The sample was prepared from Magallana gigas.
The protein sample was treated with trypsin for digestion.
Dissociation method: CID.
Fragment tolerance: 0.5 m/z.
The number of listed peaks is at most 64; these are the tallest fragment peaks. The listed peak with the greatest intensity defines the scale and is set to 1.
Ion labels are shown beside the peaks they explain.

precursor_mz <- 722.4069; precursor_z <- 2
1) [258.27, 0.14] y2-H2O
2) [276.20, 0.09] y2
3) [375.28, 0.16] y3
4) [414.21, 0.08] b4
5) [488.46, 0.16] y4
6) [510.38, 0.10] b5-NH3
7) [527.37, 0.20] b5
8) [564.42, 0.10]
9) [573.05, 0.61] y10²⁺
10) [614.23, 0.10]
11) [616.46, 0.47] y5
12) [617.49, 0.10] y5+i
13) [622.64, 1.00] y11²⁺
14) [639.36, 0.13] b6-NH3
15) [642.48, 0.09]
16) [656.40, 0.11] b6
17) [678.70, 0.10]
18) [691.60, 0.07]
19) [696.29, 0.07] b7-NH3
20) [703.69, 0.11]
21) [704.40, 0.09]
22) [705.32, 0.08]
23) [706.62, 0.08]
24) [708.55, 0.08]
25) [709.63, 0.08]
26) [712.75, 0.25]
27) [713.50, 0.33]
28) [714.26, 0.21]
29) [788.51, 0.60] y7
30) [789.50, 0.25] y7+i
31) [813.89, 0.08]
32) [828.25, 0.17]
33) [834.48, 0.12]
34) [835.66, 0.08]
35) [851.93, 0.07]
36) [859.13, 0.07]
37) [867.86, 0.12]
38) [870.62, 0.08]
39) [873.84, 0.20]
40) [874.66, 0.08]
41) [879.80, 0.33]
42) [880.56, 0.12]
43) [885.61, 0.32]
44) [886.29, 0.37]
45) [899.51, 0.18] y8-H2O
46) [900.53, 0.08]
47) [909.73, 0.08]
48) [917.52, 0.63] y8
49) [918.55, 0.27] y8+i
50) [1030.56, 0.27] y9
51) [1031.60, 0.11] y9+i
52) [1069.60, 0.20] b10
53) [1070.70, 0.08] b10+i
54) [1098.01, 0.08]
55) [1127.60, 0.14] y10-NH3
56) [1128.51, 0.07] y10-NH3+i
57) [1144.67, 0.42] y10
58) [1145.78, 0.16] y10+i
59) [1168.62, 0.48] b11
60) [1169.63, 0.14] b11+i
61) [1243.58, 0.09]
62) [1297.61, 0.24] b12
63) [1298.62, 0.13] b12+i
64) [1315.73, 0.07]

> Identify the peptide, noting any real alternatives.
SLVNLEGDKLVEK
Probability correct: 0.99